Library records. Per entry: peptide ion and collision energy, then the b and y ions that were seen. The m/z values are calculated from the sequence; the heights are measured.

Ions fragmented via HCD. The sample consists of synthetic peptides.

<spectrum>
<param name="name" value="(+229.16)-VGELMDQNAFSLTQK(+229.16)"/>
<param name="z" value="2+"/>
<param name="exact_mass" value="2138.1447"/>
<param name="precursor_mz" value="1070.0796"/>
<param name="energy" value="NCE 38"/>
<ms2>
  <ion MZ="1810.921" rel="3" ann="y14"/>
  <ion MZ="1624.857" rel="2" ann="y12"/>
  <ion MZ="1534.777" rel="3" ann="b12"/>
  <ion MZ="1511.773" rel="4" ann="y11"/>
  <ion MZ="1421.693" rel="11" ann="b11"/>
  <ion MZ="1380.732" rel="8" ann="y10"/>
  <ion MZ="1334.661" rel="15" ann="b10"/>
  <ion MZ="1265.705" rel="14" ann="y9"/>
  <ion MZ="1187.593" rel="21" ann="b9"/>
  <ion MZ="1137.646" rel="13" ann="y8"/>
  <ion MZ="1116.556" rel="26" ann="b8"/>
  <ion MZ="1023.604" rel="16" ann="y7"/>
  <ion MZ="1002.513" rel="20" ann="b7"/>
  <ion MZ="952.567" rel="23" ann="y6"/>
  <ion MZ="874.454" rel="91" ann="b6"/>
  <ion MZ="805.498" rel="38" ann="y5"/>
  <ion MZ="759.427" rel="31" ann="b5"/>
  <ion MZ="718.466" rel="24" ann="y4"/>
  <ion MZ="628.387" rel="53" ann="b4"/>
  <ion MZ="605.382" rel="60" ann="y3"/>
  <ion MZ="515.303" rel="100" ann="b3"/>
  <ion MZ="504.334" rel="42" ann="y2"/>
  <ion MZ="386.260" rel="24" ann="b2"/>
  <ion MZ="376.276" rel="67" ann="y1"/>
  <ion MZ="329.239" rel="52" ann="b1"/>
</ms2>
</spectrum>

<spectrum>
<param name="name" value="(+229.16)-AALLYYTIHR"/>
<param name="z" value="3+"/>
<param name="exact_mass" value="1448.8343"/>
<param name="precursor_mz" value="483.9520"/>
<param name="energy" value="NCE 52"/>
<ms2>
  <ion MZ="689.373" rel="3" ann="y5"/>
  <ion MZ="598.413" rel="9" ann="b4"/>
  <ion MZ="526.310" rel="8" ann="y4"/>
  <ion MZ="485.328" rel="51" ann="b3"/>
  <ion MZ="425.262" rel="5" ann="y3"/>
  <ion MZ="372.244" rel="100" ann="b2"/>
  <ion MZ="312.178" rel="9" ann="y2"/>
  <ion MZ="301.207" rel="45" ann="b1"/>
  <ion MZ="175.119" rel="28" ann="y1"/>
</ms2>
</spectrum>

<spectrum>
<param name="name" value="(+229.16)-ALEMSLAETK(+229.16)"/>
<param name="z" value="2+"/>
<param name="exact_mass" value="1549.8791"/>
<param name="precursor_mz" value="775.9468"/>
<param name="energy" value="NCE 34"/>
<ms2>
  <ion MZ="1250.686" rel="20" ann="y9"/>
  <ion MZ="1175.618" rel="10" ann="b9"/>
  <ion MZ="1137.602" rel="22" ann="y8"/>
  <ion MZ="1074.570" rel="35" ann="b8"/>
  <ion MZ="1008.560" rel="34" ann="y7"/>
  <ion MZ="945.528" rel="46" ann="b7"/>
  <ion MZ="877.519" rel="38" ann="y6"/>
  <ion MZ="874.491" rel="43" ann="b6"/>
  <ion MZ="790.487" rel="25" ann="y5"/>
  <ion MZ="761.406" rel="72" ann="b5"/>
  <ion MZ="677.403" rel="52" ann="y4"/>
  <ion MZ="674.374" rel="51" ann="b4"/>
  <ion MZ="606.366" rel="33" ann="y3"/>
  <ion MZ="543.334" rel="99" ann="b3"/>
  <ion MZ="477.323" rel="71" ann="y2"/>
  <ion MZ="414.291" rel="56" ann="b2"/>
  <ion MZ="376.276" rel="54" ann="y1"/>
  <ion MZ="301.207" rel="100" ann="b1"/>
</ms2>
</spectrum>

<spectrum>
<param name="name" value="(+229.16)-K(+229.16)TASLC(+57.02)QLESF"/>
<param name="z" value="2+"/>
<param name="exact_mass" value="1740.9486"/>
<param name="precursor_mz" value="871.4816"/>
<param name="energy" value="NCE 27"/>
<ms2>
  <ion MZ="1360.802" rel="2" ann="b8"/>
  <ion MZ="1247.718" rel="4" ann="b7"/>
  <ion MZ="1119.660" rel="4" ann="b6"/>
  <ion MZ="959.629" rel="4" ann="b5"/>
  <ion MZ="846.545" rel="3" ann="b4"/>
  <ion MZ="788.942" rel="36" ann="b10++"/>
  <ion MZ="783.334" rel="1" ann="y6"/>
  <ion MZ="759.513" rel="3" ann="b3"/>
  <ion MZ="745.426" rel="100" ann="b9++"/>
  <ion MZ="688.476" rel="1" ann="b2"/>
  <ion MZ="680.905" rel="55" ann="b8++"/>
  <ion MZ="624.363" rel="64" ann="b7++"/>
  <ion MZ="623.304" rel="1" ann="y5"/>
  <ion MZ="587.428" rel="4" ann="b1"/>
  <ion MZ="560.333" rel="12" ann="b6++"/>
  <ion MZ="480.318" rel="4" ann="b5++"/>
  <ion MZ="382.161" rel="1" ann="y3"/>
  <ion MZ="253.118" rel="6" ann="y2"/>
  <ion MZ="166.086" rel="4" ann="y1"/>
</ms2>
</spectrum>

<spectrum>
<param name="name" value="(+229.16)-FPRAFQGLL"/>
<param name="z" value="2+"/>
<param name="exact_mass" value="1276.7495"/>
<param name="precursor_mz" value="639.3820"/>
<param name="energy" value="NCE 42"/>
<ms2>
  <ion MZ="1033.578" rel="10" ann="b7"/>
  <ion MZ="976.557" rel="3" ann="b6"/>
  <ion MZ="901.525" rel="42" ann="y8"/>
  <ion MZ="848.498" rel="6" ann="b5"/>
  <ion MZ="804.473" rel="7" ann="y7"/>
  <ion MZ="701.430" rel="2" ann="b4"/>
  <ion MZ="648.372" rel="1" ann="y6"/>
  <ion MZ="573.835" rel="11" ann="b8++"/>
  <ion MZ="517.293" rel="53" ann="b7++"/>
  <ion MZ="488.782" rel="24" ann="b6++"/>
  <ion MZ="474.291" rel="5" ann="b2"/>
  <ion MZ="430.266" rel="4" ann="y4"/>
  <ion MZ="424.753" rel="12" ann="b5++"/>
  <ion MZ="402.740" rel="1" ann="y7++"/>
  <ion MZ="377.239" rel="100" ann="b1"/>
  <ion MZ="351.218" rel="9" ann="b4++"/>
  <ion MZ="302.207" rel="2" ann="y3"/>
  <ion MZ="245.186" rel="16" ann="y2"/>
  <ion MZ="132.102" rel="26" ann="y1"/>
</ms2>
</spectrum>